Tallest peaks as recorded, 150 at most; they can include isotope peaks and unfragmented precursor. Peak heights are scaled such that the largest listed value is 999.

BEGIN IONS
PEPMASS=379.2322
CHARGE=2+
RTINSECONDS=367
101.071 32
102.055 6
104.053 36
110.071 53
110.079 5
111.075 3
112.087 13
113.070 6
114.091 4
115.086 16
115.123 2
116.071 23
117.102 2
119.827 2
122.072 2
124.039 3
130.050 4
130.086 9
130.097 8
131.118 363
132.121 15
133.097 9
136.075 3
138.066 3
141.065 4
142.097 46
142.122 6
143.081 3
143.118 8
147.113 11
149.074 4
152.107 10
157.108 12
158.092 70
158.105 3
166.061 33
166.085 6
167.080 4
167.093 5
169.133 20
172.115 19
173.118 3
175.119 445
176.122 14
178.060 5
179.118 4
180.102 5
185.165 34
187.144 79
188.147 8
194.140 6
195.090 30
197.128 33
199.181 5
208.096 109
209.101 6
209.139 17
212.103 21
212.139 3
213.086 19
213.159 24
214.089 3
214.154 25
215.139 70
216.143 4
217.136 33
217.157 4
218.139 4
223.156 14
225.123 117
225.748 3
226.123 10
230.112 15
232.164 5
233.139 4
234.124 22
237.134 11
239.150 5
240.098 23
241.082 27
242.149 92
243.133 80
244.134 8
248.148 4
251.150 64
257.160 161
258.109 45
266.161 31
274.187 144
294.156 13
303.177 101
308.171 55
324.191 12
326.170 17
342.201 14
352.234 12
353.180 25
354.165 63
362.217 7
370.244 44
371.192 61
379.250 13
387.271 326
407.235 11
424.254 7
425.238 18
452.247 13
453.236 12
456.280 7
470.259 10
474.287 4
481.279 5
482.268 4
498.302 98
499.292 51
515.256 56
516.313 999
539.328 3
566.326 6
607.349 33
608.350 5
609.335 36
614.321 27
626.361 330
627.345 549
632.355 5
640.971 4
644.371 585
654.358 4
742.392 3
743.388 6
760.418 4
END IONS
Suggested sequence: LAGEVLR
Match confidence: moderate, 75%
Assigned peaks: [(102.055, "imm(E)"), (112.087, "imm(R-NH3)"), (157.108, "y1-H2O"), (158.092, "y1-NH3"), (175.119, "y1"), (176.122, "y1+i"), (185.165, "int(VL-CO)"), (213.159, "int(VL)"), (214.154, "a3"), (240.098, "int(AGE-H2O)"), (242.149, "b3"), (258.109, "int(AGE)"), (324.191, "int(EVL-H2O)"), (342.201, "int(EVL)"), (353.180, "b4-H2O"), (370.244, "y3-NH3"), (371.192, "b4"), (387.271, "y3"), (452.247, "b5-H2O"), (470.259, "b5"), (498.302, "y4-H2O"), (516.313, "y4"), (626.361, "y6-H2O"), (627.345, "y6-NH3"), (644.371, "y6")]

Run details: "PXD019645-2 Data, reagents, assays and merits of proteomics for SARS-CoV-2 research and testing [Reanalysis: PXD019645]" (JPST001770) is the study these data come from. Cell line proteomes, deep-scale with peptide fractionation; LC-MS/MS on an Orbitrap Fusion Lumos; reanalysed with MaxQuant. Proteolysis was carried out with trypsin. Spectra from Orbitrap Fusion Lumos.